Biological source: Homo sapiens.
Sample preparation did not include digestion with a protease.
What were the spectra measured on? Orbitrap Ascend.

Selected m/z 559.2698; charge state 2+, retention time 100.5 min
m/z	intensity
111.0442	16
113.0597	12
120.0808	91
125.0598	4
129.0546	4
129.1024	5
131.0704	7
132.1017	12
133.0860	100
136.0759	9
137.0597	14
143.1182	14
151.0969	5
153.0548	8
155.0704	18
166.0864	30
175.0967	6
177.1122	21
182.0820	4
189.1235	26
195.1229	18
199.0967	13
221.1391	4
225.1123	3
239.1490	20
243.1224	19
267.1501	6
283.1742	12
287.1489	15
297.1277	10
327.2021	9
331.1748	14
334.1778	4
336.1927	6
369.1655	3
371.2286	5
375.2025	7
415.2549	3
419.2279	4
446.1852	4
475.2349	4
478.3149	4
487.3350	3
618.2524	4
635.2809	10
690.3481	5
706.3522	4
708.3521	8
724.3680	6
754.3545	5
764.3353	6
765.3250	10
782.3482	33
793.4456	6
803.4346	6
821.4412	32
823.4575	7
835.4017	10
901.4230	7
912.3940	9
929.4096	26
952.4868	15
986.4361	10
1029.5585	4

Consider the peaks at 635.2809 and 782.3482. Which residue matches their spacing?
The gap equals 147.0673 and corresponds to phenylalanine (F), which has a residue mass of 147.0684.

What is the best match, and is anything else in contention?
KYNDNFFGL (very high)

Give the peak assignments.
120.0808 F immonium, 132.1017 y1, 136.0759 Y immonium, 189.1235 y2, 336.1927 y3, 618.2524 b5-NH3, 635.2809 b5, 754.3545 a6, 764.3353 b6-H2O, 765.3250 b6-NH3, 782.3482 b6, 901.4230 a7, 912.3940 b7-NH3, 929.4096 b7, 986.4361 b8

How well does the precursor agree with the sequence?
The error is +0.9 ppm relative to the theoretical m/z of 559.2693.

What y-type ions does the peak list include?
y1, y2 and y3.